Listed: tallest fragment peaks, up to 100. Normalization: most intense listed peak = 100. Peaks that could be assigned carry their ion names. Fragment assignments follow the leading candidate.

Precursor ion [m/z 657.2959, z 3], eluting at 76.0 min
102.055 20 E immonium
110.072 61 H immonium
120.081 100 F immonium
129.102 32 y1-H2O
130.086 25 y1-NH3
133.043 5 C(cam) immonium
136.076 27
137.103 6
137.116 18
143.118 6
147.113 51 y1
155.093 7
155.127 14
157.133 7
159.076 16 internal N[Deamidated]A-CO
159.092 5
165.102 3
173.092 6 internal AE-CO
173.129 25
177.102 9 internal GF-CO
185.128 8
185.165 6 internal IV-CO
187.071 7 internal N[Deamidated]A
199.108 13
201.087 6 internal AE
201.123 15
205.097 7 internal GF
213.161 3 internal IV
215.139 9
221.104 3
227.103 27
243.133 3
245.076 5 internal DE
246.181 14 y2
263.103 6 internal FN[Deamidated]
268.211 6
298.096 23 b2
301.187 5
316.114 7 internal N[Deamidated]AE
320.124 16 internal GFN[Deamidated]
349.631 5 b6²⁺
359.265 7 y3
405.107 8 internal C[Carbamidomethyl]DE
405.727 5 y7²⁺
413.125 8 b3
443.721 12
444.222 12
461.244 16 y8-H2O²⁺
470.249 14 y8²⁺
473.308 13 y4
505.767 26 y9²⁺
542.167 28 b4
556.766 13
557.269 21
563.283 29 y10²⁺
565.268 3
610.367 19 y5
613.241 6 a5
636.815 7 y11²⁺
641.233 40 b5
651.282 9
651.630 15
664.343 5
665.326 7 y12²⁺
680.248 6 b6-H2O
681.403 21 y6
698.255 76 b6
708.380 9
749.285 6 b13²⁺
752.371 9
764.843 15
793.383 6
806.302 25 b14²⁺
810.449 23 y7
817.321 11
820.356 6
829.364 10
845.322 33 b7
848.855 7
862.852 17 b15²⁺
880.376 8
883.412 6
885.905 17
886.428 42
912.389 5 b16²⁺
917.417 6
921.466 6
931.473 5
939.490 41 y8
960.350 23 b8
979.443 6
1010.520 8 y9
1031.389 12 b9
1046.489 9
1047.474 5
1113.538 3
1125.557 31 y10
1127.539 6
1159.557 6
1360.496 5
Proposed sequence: HC[Carbamidomethyl]DEVGFN[Deamidated]AEEAHNIVK, 99%
Mods: carbamidomethylation on C2 and deamidation on N8
Molecular formula: C83H124N24O30S
Theoretical neutral mass: 1968.8636 Da
Precursor error: +1.2 ppm
Explained intensity: 66%
Protein: Dynein light chain Tctex-type 3 (DYNLT3, P51808)
Residues the ladder does not order: H1-C2

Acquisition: Species of origin: Homo sapiens. Proteins were subjected to digestion with trypsin. Frag. method: HCD.